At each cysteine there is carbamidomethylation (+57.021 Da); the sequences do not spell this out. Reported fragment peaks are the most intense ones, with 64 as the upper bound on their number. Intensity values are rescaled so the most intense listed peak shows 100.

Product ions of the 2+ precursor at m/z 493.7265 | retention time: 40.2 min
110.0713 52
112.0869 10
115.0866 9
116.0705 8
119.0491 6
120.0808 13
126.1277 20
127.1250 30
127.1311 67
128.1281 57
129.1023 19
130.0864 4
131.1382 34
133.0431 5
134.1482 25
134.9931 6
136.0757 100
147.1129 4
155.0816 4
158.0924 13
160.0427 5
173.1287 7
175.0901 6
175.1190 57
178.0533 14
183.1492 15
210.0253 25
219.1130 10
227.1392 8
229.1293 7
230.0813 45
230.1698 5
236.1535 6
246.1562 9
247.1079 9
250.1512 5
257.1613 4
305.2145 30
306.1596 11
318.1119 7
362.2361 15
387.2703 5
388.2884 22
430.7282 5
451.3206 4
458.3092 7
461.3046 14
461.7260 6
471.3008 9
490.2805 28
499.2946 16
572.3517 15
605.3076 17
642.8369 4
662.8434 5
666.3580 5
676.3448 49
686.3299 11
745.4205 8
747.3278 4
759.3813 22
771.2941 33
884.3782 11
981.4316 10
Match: YM(ox)ADMIAR
Reliability: high
Calculated monoisotopic mass: 985.4361 Da; Precursor error: +2.4 ppm; Explained intensity: 30%; Cleavages seen: 5 of 7; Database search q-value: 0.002; From protein: Carboxymethylenebutenolidase homolog (Cmbl, Q8R1G2); Taxon: Mus musculus; Measured neutral mass: 985.438 Da; Order taken from the database: Y1-M2, M5-I6
Fragment ions: 175.1190 -> y1, 246.1562 -> y2, 490.2805 -> y4, 605.3076 -> y5, 676.3448 -> y6, 158.0924 -> y1-NH3, 229.1293 -> y2-NH3, 759.3813 -> y7-CH4SO, 247.1079 -> b2-CH4SO, 461.7260 -> precursor-CH4SO^2, 318.1119 -> int. ADM, 112.0869 -> imm R-NH3, 136.0757 -> imm Y

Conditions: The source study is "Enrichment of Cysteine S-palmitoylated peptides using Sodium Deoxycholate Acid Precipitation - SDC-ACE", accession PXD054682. Species listed for the study: Acyrthosiphon pisum and Mus musculus. Sample details: material: tissue membrane protein fraction (pooled TMT mix of six tissues); tmt channels: kidney, heart, brain, liver, brown adipose tissue, white adipose tissue (2 replicates each), tissue mixture; extract: SDC-ACE enriched de-palmitoylated peptides; method: TMTpro labelling, high pH RP fractionation, Orbitrap Exploris 480, HCD; fraction: high pH fraction 02. Digestion: trypsin. Fragmentation type: HCD.